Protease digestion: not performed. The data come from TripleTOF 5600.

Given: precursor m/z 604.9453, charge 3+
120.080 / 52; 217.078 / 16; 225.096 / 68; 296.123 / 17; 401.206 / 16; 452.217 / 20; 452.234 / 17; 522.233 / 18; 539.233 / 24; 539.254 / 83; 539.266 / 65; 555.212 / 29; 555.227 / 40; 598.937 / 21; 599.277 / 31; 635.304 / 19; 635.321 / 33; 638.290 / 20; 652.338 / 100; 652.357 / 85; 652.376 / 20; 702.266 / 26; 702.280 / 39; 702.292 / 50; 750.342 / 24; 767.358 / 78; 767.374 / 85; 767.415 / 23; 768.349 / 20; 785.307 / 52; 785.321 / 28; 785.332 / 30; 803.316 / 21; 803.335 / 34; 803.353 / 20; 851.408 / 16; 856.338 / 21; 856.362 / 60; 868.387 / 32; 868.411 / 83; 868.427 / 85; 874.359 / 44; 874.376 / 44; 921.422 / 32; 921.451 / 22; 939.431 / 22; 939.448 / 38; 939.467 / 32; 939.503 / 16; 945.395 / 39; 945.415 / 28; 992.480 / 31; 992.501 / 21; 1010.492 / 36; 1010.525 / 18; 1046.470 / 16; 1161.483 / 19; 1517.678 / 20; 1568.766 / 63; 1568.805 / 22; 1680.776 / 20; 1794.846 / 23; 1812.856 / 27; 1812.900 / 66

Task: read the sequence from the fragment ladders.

The precursor ion (m/z 604.9453, charge 3+) has a neutral mass of 1811.814 Da.

Stepping through the y ions from the C-terminus, beginning from water plus a proton (19.018):
y2 296.123: +277.105 = a gap that could be N + Y
y3 452.217: +156.094 = R
y4 539.254: +87.037 = S
y5 652.338: +113.084 = L/I
y6 767.374: +115.036 = D
y7 868.411: +101.037 = T
y8 939.448: +71.037 = A
y9 1010.492: +71.044 = A
Remaining mass between the last y ion and MH+: 802.33 = residues not identified by this step

In the b series, reading runs from the N-terminus and begins at a proton (1.007):
b2 225.096: +224.089 = a gap that could be H + S
b ion 555.212: +330.116 = residues not identified by this step
b ion 702.280: +147.068 = F
b ion 803.335: +101.055 = T
b ion 874.376: +71.041 = A
b ion 945.415: +71.039 = A
b ion 1046.470: +101.055 = T
b ion 1161.483: +115.013 = D
b ion 1680.776: +519.293 = residues not identified by this step
What remains between the final b ion and the whole peptide (MH+, less water)? 114.03 = N

Given the precursor mass, the b ion at 1680.776 and the y ion at 296.123 break bonds that are 163.07 apart: Y

So far the sequence reads [gap 224.089][gap 330.116]FTAATDLSRYN, with masses in place of the unread parts. I and L are not distinguished.

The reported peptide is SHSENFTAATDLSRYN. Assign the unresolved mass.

- SH: calculated 224.091, observed 224.089
- SEN: calculated 330.118, observed 330.116
Calculated mass 1811.807 Da; observed 1811.814 Da.

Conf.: 99%
Ion assignments:
  652.338 y5
  767.374 y6
  539.254 y4
  868.411 y7
  225.096 b2
  856.362 b8-H2O
  120.080 immonium F
  874.376 b8
  702.280 b6
  939.448 y8
  1010.492 y9
  803.335 b7
  635.321 y5-NH3
  599.277 precursor-NH3+++
  992.480 y9-H2O
  555.212 b5
  945.415 b9
  785.321 b7-H2O
  750.342 y6-NH3
  921.451 y8-H2O
  598.937 precursor-H2O+++
  1680.776 b15
  1517.678 b14
  452.217 y3
  1161.483 b11
  522.233 y4-NH3
  296.123 y2
  851.408 y7-NH3
  1046.470 b10
  217.078 int(SE)
  401.206 int(ATDL)